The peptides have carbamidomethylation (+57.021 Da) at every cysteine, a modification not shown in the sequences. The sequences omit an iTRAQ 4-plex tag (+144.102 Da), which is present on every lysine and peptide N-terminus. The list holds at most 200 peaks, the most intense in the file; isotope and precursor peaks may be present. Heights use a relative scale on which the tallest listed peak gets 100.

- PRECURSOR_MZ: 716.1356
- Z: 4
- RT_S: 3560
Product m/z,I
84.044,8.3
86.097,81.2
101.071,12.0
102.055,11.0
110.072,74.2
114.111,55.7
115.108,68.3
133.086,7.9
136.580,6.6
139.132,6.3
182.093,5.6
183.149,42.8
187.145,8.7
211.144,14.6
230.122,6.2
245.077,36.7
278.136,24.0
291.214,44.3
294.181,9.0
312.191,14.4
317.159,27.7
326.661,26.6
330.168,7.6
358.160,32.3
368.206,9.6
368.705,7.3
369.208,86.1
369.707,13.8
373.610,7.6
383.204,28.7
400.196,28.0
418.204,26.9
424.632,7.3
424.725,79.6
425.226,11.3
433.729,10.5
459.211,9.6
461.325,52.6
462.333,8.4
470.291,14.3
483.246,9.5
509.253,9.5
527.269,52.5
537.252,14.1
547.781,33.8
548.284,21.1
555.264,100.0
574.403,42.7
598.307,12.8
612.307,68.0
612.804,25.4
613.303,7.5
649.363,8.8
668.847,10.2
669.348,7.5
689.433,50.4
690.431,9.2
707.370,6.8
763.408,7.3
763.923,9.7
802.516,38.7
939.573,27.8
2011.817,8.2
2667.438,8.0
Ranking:
* GDTHPLTLDEILDETQHLDIGLK [secure]
Molecular formula: C120[13C]6H205N31[15N]2O42 | Precursor mass error: +2.5 ppm | Neutral mass: 2860.513 Da | Order taken from the database: G1-D2, L8-D9, L12-D13, E14-Q16, G21-L22
Assignments:
mz,ion
84.044,imm E-H2O
86.097,imm L/I
101.071,imm Q
102.055,imm E
110.072,imm H
114.111,tag reporter
115.108,tag reporter
183.149,internal PL-CO
211.144,internal PL
245.077,internal DE
278.136,b4^2+
291.214,y1
294.181,internal PLT-H2O
312.191,internal PLT
317.159,b2
326.661,b5^2+
330.168,internal TLD
358.160,internal LDE
383.204,b6^2+
400.196,b3-H2O
418.204,b3
424.725,b7-H2O^2+
425.226,b7-H2O^2+ isotope
433.729,b7^2+
459.211,internal TLDE
461.325,y3
462.333,y3 isotope
470.291,y7^2+
527.269,a4
537.252,b4-H2O
547.781,b9^2+
548.284,b9^2+ isotope
555.264,b4
574.403,y4
612.307,b10^2+
612.804,b10^2+ isotope
613.303,b10^2+ 2nd isotope
649.363,y10^2+
668.847,b11^2+
669.348,internal PLTLDE
689.433,y5
690.431,y5 isotope
802.516,y6
939.573,y7

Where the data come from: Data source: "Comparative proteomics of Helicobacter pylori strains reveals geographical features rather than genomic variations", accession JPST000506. Sample conditions: organism: Helicobacter pylori. The protease used was trypsin.